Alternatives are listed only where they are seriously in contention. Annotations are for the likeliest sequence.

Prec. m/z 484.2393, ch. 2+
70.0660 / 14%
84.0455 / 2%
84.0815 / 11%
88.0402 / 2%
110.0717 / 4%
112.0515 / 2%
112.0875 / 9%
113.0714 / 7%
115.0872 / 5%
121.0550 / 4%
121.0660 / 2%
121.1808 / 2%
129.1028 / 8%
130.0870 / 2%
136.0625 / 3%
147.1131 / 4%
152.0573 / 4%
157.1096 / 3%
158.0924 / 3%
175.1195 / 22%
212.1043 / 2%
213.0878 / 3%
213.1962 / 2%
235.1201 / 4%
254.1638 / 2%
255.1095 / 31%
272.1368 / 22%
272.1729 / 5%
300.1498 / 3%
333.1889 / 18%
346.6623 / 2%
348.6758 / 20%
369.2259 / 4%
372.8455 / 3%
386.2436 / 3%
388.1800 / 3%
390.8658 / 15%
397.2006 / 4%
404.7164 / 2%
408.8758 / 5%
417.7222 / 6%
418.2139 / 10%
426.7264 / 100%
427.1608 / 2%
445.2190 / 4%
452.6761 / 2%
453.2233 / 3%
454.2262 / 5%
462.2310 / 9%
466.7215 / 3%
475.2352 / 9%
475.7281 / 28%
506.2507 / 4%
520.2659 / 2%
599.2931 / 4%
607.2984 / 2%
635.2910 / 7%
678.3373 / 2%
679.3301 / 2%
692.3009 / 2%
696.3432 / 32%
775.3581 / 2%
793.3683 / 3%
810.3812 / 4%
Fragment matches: y7++ 426.7264, y6+ 696.3432, b2-NH3+ 255.1095, prec-NH3++ 475.7281, b2+ 272.1368, y1+ 175.1195, y6++ 348.6758, y3+ 333.1889, immonium P 70.0660, y7-NH3++ 418.2139, prec-H2O++ 475.2352, y4+ 462.2310, immonium R-NH3 112.0875, b5+ 635.2910, y7-H2O++ 417.7222, int. PH 235.1201, y5+ 599.2931, b4+ 506.2507, immonium H 110.0717, y1-NH3+ 158.0924, y5++ 300.1498, b7+ 793.3683, y1-H2O+ 157.1096, b7-H2O++ 388.1800, immonium E-H2O 84.0455, b6++ 346.6623, a5+ 607.2984, int. RP 254.1638, a1+ 88.0402, y6-H2O+ 678.3373, b7-H2O+ 775.3581, int. RPHE 520.2659
Proposed sequence: DRPHEGTR [confident, 99%]
Modifications: none; Share of listed intensity explained: 75%; Bond coverage: 7 of 7; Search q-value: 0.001; Protein: Coronin-1A (CORO1A, P31146); Residues: 215-222

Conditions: Sample: Homo sapiens. The study maps proteins released by human myeloid cells undergoing TNF-induced apoptosis or necroptosis using label-free proteomics in time-course experiments. These runs are total proteomes of cells treated with vehicle, a caspase inhibitor, or TNF plus a SMAC mimetic for 1 to 7 hours. Sample conditions: treatment: vehicle (DMSO); time: 7 h; method: label-free. Proteolysis: trypsin. These are HCD spectra.